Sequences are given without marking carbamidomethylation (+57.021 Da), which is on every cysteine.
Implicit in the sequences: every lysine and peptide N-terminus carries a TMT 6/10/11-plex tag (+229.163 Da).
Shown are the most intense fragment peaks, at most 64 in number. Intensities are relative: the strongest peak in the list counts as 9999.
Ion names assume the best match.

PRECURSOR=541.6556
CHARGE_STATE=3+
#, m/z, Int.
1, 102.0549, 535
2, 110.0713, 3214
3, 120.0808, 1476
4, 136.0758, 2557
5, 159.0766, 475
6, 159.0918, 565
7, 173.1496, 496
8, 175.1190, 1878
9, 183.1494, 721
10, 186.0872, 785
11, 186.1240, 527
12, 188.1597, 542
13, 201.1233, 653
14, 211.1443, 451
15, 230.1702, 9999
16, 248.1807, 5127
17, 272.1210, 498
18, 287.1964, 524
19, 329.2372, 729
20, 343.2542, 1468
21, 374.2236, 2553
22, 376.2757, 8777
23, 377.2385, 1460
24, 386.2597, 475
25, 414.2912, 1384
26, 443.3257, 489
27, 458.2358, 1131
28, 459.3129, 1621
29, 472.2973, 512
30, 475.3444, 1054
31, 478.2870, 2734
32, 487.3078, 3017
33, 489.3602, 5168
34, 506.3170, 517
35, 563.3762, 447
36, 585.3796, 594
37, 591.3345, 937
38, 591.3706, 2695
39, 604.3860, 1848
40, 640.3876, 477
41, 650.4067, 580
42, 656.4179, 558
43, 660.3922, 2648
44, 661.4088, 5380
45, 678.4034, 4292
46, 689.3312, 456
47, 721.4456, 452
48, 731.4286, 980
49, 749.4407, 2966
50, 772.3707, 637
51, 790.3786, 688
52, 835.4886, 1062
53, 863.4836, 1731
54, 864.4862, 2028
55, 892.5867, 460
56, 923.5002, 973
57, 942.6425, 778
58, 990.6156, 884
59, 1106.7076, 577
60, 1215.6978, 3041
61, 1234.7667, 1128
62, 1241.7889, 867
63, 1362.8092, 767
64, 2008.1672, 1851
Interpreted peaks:
  120.0808 imm(F)
  230.1702 whole tag
  376.2757 y1
  377.2385 b1
  478.2870 b2
  489.3602 y2
  563.3762 a3
  591.3706 b3
  604.3860 y3
  650.4067 a4
  660.3922 b4-H2O
  661.4088 y4
  678.4034 b4
  721.4456 a5
  731.4286 b5-H2O
  749.4407 b5
  835.4886 a6
  863.4836 b6
Possible peptides:
#1 FTLSANVGDLK: high
Mods: only the fixed ones
Chemical formula: C68[13C]8H125N15[15N]2O21
Calculated monoisotopic mass: 1621.9445 Da
Error: +0.3 ppm
Explained intensity: 51%
Cleavages seen: 10 of 10
Source protein: Vacuolar protein sorting-associated protein 16 homolog (VPS16, Q9H269)
Organism: Homo sapiens
Measured neutral mass: 1621.945 Da

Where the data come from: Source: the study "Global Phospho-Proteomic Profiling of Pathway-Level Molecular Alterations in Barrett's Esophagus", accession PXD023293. organism=Homo sapiens. Conditions of this sample: material: esophageal biopsy; multiplexed: Barrett's esophagus, paired adjacent normal and non-Barrett's control biopsies. Digested with trypsin. Instrument | Q Exactive HF-X. Charge deconvolution was applied to those fragments whose charge was readable.